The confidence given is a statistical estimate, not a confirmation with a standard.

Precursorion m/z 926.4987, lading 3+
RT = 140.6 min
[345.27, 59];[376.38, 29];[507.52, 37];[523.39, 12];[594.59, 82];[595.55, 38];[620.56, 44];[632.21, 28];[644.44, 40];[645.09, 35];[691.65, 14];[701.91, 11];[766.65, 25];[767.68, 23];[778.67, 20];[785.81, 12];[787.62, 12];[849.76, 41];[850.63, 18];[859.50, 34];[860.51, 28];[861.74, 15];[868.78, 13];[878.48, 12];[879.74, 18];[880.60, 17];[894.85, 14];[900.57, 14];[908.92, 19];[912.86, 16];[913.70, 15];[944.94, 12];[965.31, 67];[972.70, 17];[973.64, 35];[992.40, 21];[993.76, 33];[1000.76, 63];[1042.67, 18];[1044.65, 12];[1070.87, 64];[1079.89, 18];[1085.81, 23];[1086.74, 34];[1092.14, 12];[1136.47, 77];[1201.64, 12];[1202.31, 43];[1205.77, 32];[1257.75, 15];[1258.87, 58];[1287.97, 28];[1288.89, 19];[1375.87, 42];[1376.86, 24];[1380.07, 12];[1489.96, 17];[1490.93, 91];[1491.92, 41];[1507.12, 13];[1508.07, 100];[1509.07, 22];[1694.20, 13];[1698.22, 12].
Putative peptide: [TMT6plex]-AAAEVNQEYGLDPK[Succinyl]IASAIMK[TMT6plex] [high, 90%]
Formula: C117[13C]8H203N27[15N]2O39S
Calculated mass: 2776.4723 Da
Bond coverage: 12 of 20
Protein match: Fumarate hydratase, mitochondrial (Fh, P97807)
Location: 99-119
Residues the ladder does not order: A1-E8, P13-K14
Ions assigned: 1490.93: b12; 1136.47: b19^2+; 965.31: b15^2+; 1070.87: b18-18^2+; 1000.76: b16^2+; 620.56: y3; 1375.87: b11; 849.76: y6; 1491.92: b12 isotope; 644.44: y9^2+; 507.52: y2; 1205.77: b9; 376.38: y1; 1287.97: y9; 632.21: b10^2+; 1376.86: b11 isotope; 778.67: y5; 908.92: b14^2+; 1288.89: y9 isotope; 1042.67: b8; 850.63: y6 isotope; 1079.89: b18^2+; 691.65: y4; 868.78: y13^2+; 1201.64: b20^2+; 701.91: y10^2+

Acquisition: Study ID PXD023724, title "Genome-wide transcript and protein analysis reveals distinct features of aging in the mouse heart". Taxonomy: Mus musculus. Conditions of this sample: strain: Diversity Outbred; material: heart; mixed in run: 10 mice of ages 6, 12 and 18 months, both sexes. The proteins had been digested by trypsin. The mass spectrometer used was Orbitrap Fusion, with CID as the fragmentation method. Low-resolution MS/MS; allow 0.5 m/z on fragment masses.